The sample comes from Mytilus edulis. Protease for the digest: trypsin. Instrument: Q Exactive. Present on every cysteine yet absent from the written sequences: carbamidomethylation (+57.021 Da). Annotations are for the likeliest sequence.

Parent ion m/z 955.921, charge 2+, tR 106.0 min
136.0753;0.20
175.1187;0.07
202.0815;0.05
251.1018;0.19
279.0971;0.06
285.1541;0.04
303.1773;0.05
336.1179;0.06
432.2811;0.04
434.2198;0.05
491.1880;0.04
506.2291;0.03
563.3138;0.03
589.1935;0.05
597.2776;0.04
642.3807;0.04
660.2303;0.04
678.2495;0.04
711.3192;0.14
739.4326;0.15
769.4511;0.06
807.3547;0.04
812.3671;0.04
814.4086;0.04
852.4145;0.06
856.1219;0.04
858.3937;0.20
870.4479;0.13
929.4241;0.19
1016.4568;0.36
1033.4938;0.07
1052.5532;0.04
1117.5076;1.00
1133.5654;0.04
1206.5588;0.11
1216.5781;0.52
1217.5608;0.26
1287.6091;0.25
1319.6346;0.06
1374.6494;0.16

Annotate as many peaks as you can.
175.1187 is y_1 +R | 303.1773 is y_2 +Q | 434.2198 is y_3 +M | 597.2776 is y_4 +Y | 711.3192 is y_5 +N | 858.3937 is y_6 +F | 929.4241 is y_7 +A | 1016.4568 is y_8 +S | 1117.5076 is y_9 +T | 1216.5781 is y_10 +V | 1287.6091 is y_11 +A | 1374.6494 is y_12 +S | 279.0971 is b_2 +DY | 336.1179 is b_3 +G | 251.1018 is a_2 | 202.0815 is internal-SN | 136.0753 is immonium Y

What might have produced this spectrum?
DYGSNSAVTSAFNYMQR
Posterior probability: 99%

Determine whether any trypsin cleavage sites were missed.
It has none.

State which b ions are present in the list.
b2 and b3.